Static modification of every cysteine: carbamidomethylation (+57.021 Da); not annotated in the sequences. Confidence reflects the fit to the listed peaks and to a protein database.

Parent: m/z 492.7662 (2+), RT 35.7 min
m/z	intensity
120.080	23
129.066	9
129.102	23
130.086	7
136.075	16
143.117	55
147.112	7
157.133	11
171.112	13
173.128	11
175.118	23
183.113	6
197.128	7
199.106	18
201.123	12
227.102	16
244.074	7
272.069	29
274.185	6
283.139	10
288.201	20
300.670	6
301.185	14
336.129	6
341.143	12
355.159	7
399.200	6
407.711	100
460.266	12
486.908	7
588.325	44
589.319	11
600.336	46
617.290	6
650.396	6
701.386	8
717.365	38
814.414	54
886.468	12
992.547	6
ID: GLPEQWVR
Certainty: 0.99
Molecular formula: C45H69N13O12; Calculated monoisotopic mass: 983.5189 Da; Precursor mass error: -1.0 ppm; Share of listed intensity explained: 54%; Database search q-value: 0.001; Observed mass: 983.518 Da; Order taken from the database: G1-L2
Marked peaks: y(6)^2 = 407.711, a(2) = 143.117, y(6) = 814.414, y(4) = 588.325, y(5) = 717.365, y(1) = 175.118, internal PE-28 = 199.106, internal PE = 227.102, b(2) = 171.112, y(3) = 460.266, internal PEQ = 355.159, y(2) = 274.185, y(6)-17^2 = 399.200

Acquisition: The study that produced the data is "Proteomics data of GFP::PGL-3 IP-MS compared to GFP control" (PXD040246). Species of origin: Caenorhabditis elegans. Experimental condition: material: embryos; treatment: heat stress (26 °C); extract: GFP-Trap immunoprecipitation. The digesting enzyme was trypsin. Spectra were recorded on Orbitrap Exploris 480 using HCD fragmentation.